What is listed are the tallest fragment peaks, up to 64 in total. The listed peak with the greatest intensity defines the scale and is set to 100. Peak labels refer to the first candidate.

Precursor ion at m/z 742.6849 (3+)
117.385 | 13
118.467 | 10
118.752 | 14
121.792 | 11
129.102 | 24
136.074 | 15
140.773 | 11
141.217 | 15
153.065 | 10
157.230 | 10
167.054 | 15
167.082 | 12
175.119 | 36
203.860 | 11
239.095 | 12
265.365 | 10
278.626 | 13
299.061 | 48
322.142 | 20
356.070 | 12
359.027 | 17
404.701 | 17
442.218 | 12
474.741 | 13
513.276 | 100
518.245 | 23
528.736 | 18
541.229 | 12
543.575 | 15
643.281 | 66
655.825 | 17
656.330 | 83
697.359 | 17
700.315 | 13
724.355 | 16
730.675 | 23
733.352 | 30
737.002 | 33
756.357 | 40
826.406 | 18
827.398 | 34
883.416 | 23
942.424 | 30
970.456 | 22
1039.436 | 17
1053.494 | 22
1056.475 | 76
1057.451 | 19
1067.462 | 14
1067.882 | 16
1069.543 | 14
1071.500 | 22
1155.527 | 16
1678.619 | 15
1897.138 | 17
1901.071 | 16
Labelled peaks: y1 +R (175.119), y4(2+) +HED (278.626), y5 +S (643.281), y5(2+) (322.142), y6 +I (756.357), y7 +A (827.398), y8 +D (942.424), y9 +N (1056.475), y9(2+) (528.736), y10 +V (1155.527), b4 (513.276), b6 +PS (697.359), b7 +E (826.406), b8 +G (883.416), b8(2+) (442.218), b9 +S (970.456), b10 +T (1071.500), b13(2+) +VND (700.315), y9-17 (1039.436), b7-18(2+) (404.701), b10-18 (1053.494), precursor-17(3+) (737.002)
Leading candidate: RQEVPSEGSTVNDAISHEDR (confident, 99%)
Elemental formula: C89H144N30O37; Mass error: +0.9 ppm; Explained intensity: 52%; Bond coverage: 13 of 19; Source protein: starch synthase (AXG93_4085s1320, A0A176WHZ6); Protein positions: 112-131; Measured neutral mass: 2225.033 Da

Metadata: Species sampled: Marchantia polymorpha. Recorded for this sample: run type: fraction series; material: thallus with rhizoids; pooled conditions: Tak-1, Tak-2, Mpfer-1, Mpmri-1; extract: strong cation exchange fractionation; fraction: SCX fraction 8. Digestion enzyme: trypsin. Which instrument and fragmentation? Q Exactive Plus and HCD.